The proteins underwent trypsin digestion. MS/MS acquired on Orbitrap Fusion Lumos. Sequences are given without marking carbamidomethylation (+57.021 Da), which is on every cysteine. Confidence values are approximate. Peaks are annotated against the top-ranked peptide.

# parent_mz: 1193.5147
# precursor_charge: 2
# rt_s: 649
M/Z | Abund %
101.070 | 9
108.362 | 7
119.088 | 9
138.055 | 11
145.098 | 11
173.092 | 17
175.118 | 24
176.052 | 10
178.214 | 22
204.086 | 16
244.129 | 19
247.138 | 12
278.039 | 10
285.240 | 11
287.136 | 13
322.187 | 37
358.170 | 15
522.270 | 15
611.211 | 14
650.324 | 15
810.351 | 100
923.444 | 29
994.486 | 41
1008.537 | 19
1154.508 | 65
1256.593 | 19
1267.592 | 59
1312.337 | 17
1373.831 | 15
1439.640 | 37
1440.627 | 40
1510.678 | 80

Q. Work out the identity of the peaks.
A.
| m/z | ion |
|---|---|
| 101.07 | imm. Q |
| 145.10 | a2 |
| 173.09 | b2 |
| 175.12 | y1 |
| 287.14 | internal TGQ |
| 322.19 | y2 |
| 358.17 | b4 |
| 522.27 | y4 |
| 650.32 | y5 |
| 810.35 | y6 |
| 923.44 | y7 |
| 994.49 | y8 |
| 1154.51 | y9 |
| 1267.59 | y10 |
| 1439.64 | y12 |
| 1510.68 | y13 |

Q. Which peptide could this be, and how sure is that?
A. {"ATGQQCTEAGDICAICQAEFR": 0.99}

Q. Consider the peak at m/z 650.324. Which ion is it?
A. Peak m/z 650.324 -> y5: the last 5 residues (QAEFR), charge 1+.

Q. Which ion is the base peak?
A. Identity of m/z 810.351: y6 - the last 6 residues (CQAEFR), charge 1+.